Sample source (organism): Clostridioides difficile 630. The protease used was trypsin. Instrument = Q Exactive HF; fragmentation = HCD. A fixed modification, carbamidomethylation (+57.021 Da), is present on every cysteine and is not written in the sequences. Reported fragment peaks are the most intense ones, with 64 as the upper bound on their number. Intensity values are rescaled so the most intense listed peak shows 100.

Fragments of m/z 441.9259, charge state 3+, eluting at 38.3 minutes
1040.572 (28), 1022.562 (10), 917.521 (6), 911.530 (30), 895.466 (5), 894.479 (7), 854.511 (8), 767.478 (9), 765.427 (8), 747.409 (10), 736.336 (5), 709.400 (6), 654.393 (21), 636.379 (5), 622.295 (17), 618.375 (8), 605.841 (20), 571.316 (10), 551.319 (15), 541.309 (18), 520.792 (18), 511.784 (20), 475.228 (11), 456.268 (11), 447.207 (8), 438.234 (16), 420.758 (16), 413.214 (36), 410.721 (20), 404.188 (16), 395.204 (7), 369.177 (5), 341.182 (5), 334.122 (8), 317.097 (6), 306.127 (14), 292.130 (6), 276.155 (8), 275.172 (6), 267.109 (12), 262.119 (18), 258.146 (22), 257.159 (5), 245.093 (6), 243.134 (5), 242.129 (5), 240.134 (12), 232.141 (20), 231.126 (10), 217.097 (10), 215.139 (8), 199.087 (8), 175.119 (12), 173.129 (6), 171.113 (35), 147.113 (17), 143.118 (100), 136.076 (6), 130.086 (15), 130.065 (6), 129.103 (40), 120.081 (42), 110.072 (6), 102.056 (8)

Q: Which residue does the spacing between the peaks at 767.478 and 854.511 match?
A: The difference is 87.033, which corresponds to serine (S), residue mass 87.032.

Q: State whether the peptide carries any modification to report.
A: No modification to report.

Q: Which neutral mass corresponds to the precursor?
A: Taking the proton mass 1.00728 off the m/z and then multiplying by 3 gives 1322.756 Da.

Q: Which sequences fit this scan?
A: IGIEGSILKHEK
Assignment confidence: 0.99

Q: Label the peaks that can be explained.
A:
ion	m/z
a2	143.118
y1-H2O	129.103
y3	413.214
b2	171.113
y8	911.530
y9	1040.572
y2-H2O	258.146
y5	654.393
y11++	605.841
y9-H2O++	511.784
y9++	520.792
y4	541.309
y1	147.113
y1-NH3	130.086
int(HE)	267.109
y8++	456.268
y9-H2O	1022.562
y6	767.478
int(IE-CO)	215.139
immonium E	102.056
y2	276.155
y7	854.511
y3-H2O	395.204
immonium H	110.072
int(IE)	243.134
y5-H2O	636.379

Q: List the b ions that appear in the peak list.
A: b2.

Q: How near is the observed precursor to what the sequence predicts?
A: From the calculated m/z, 441.9259, an error of +0.1 ppm follows.